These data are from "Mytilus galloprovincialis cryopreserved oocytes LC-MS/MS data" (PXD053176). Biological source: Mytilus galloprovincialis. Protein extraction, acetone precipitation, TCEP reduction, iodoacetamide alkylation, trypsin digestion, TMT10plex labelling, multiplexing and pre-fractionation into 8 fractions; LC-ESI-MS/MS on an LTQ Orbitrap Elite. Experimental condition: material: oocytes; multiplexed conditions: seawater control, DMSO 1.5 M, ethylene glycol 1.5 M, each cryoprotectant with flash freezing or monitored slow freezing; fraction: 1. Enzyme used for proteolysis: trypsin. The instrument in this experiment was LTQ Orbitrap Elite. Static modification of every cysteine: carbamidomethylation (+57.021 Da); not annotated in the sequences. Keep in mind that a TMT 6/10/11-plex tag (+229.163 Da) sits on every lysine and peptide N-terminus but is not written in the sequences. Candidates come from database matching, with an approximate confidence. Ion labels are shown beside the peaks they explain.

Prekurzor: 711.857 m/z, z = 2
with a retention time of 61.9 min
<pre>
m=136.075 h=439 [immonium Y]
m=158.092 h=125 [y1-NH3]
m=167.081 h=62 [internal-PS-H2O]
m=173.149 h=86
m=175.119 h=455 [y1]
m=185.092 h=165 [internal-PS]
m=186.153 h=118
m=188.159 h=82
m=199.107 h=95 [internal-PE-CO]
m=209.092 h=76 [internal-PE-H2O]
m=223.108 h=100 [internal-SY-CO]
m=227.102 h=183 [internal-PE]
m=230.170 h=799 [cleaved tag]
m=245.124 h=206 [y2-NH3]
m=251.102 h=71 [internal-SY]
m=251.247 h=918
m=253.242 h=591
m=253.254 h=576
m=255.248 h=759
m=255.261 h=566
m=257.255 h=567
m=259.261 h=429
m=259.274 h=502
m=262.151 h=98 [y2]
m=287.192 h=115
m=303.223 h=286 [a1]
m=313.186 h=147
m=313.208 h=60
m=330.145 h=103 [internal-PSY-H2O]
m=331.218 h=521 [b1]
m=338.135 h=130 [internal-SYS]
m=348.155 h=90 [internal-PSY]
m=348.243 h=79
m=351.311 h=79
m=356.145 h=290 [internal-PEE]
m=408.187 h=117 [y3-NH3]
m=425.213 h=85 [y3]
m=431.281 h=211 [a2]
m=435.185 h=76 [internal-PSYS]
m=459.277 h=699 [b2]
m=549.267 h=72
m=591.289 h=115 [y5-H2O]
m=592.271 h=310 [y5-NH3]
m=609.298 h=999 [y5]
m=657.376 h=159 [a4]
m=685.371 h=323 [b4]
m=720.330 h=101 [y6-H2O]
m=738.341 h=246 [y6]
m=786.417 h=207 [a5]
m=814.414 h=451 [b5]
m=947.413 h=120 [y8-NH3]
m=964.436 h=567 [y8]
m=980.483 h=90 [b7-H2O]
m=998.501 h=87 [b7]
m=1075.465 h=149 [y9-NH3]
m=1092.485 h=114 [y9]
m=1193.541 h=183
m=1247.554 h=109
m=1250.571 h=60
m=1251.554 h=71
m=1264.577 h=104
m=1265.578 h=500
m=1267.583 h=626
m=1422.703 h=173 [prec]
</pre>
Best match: TQPEEPSYSR - 99%
Modifications: only the fixed ones
Elemental formula: C58[13C]4H96N15[15N]O22
Intensity explained: 57%
Order not shown by the fragments: P3-E4, P6-S7